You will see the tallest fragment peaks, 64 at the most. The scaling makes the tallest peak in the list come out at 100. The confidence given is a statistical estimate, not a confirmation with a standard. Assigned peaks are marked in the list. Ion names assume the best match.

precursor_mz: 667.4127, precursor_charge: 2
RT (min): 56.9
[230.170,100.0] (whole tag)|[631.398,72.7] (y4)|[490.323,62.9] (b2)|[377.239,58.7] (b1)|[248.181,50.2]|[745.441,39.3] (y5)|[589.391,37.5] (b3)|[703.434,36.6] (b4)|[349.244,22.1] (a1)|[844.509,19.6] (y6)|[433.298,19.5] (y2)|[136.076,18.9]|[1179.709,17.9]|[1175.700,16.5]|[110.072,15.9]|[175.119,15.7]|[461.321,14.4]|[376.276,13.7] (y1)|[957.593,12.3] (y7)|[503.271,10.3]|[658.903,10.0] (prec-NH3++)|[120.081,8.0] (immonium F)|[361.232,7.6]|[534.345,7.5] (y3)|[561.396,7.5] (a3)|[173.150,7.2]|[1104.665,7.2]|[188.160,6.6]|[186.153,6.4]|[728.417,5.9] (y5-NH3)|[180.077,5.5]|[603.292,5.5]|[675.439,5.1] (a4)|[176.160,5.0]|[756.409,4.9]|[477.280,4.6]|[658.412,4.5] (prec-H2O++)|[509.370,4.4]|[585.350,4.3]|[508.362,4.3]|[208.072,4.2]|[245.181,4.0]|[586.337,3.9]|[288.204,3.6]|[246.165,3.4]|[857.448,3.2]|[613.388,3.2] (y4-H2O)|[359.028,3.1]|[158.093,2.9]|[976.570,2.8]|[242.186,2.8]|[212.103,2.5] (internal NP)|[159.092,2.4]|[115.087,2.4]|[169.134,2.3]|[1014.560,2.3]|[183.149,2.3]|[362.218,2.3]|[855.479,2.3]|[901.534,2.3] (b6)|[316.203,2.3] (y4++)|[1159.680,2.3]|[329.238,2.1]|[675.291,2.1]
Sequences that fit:
#1 (+229.16)-FLVNPTGK(+229.16), 99%
Mods: a TMT 6/10/11-plex tag on the N-terminus and a TMT 6/10/11-plex tag on K8
Elemental formula: C57[13C]8H106N12[15N]2O15
Calculated monoisotopic mass: 1332.8171 Da
Mass error: -4.7 ppm
Share of listed intensity explained: 66%
Bonds covered: 7 of 7
Measured neutral mass: 1332.811 Da
Residues whose order the peaks leave open: none

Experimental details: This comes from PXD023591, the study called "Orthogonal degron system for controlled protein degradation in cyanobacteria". The sample was obtained from Synechococcus elongatus PCC 7942 = FACHB-805. The sample: strain: PCC 7942; method: TMT labelling, nanoLC-MS/MS Q Exactive HF-X, HCD DDA; mixed conditions: uninduced, 2 h induced, 4 h induced degron system (3 replicates each). Proteins were proteolysed with trypsin.